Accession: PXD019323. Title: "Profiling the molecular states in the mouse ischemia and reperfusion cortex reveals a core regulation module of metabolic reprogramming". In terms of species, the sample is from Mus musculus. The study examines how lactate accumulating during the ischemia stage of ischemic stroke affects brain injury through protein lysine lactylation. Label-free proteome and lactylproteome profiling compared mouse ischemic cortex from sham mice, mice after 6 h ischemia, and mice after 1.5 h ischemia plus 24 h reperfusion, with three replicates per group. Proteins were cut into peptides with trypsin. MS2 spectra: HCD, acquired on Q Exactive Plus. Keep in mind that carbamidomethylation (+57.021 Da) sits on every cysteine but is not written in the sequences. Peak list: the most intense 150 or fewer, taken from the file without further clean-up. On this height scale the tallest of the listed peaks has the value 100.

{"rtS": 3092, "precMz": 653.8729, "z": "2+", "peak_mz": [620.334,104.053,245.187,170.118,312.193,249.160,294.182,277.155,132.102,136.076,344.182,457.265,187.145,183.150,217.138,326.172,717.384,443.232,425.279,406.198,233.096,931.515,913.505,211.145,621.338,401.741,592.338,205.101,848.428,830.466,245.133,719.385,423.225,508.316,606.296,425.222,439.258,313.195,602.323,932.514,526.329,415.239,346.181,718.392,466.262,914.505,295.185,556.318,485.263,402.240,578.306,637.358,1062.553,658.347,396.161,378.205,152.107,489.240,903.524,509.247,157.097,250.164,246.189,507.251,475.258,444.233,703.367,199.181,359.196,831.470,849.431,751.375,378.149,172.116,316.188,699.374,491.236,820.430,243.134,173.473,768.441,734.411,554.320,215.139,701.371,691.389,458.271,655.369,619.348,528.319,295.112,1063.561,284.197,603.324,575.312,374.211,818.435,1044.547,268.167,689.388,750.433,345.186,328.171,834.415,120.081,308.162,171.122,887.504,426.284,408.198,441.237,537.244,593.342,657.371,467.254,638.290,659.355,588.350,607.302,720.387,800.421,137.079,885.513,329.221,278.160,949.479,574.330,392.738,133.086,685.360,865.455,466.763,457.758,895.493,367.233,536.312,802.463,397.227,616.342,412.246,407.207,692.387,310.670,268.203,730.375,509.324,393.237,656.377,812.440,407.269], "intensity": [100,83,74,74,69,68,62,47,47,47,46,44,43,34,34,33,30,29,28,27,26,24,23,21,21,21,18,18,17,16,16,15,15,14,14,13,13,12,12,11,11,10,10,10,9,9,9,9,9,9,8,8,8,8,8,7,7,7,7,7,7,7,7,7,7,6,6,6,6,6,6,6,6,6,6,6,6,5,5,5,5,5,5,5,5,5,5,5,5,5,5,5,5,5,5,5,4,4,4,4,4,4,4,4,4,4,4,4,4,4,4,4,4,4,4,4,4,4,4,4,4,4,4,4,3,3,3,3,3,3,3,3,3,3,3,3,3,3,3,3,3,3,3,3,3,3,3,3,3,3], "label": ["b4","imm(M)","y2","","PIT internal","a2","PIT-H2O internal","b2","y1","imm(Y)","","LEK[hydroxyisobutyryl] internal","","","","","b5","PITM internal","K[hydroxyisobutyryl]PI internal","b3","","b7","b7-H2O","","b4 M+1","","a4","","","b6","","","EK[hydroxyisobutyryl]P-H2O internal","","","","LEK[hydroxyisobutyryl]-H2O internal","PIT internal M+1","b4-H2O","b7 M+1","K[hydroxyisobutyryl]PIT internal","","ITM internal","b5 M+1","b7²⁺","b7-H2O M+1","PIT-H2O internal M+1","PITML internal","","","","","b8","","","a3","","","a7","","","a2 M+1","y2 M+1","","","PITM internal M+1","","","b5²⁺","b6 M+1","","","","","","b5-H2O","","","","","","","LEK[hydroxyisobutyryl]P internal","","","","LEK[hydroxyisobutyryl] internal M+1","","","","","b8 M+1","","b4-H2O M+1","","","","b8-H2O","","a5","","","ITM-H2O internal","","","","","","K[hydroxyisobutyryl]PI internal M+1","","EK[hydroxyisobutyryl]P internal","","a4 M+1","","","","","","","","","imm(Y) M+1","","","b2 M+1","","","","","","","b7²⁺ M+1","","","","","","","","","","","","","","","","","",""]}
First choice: YLEK[hydroxyisobutyryl]PITMLL
Conf.: 90%
Lower-ranked matches: -
PTMs: hydroxyisobutyrylation on K4
Chemical formula: C62H103N11O17S
Precursor mass error: +4.5 ppm
Explained intensity: 57%
Bonds covered: 8 of 9
From protein: Dihydrolipoyllysine-residue acetyltransferase component of pyruvate dehydrogenase complex, mitochondrial (Dlat, Q8BMF4)
Residues: 633-642
Neutral mass: 1305.731 Da
Stretches of unproven order: Y1-L2